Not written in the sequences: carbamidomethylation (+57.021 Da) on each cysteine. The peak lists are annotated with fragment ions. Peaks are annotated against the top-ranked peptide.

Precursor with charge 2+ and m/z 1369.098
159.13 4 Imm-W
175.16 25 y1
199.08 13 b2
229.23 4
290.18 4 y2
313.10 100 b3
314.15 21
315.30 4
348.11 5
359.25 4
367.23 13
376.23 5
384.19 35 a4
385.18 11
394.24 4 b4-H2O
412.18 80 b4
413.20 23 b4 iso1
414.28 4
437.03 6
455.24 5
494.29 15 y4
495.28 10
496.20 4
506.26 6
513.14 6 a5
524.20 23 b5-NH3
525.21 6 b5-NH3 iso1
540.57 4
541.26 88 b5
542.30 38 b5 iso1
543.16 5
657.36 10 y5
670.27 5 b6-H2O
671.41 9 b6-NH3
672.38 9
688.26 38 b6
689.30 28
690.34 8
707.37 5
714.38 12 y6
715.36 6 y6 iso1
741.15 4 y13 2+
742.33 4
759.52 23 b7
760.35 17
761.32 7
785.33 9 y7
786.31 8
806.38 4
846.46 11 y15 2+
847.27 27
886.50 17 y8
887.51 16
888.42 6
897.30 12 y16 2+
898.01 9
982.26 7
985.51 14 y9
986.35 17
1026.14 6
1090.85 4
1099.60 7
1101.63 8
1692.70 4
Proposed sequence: (+26.02)-DGNVEFAWTPNENHDVTAGYGFDR
Posterior probability: 90%
Modified residues: an acetaldehyde adduct on the N-terminus
Calculated mass: 2736.1841 Da
Share of listed intensity explained: 67%
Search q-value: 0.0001

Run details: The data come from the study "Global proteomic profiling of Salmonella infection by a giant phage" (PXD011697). The sample: organism: Salmonella enterica serovar Typhimurium; material: cells; medium: M9CA medium with glucose. The protein sample was treated with trypsin for digestion. Analysis was carried out on Orbitrap Fusion Lumos. Fragment m/z values are accurate only to about 0.5.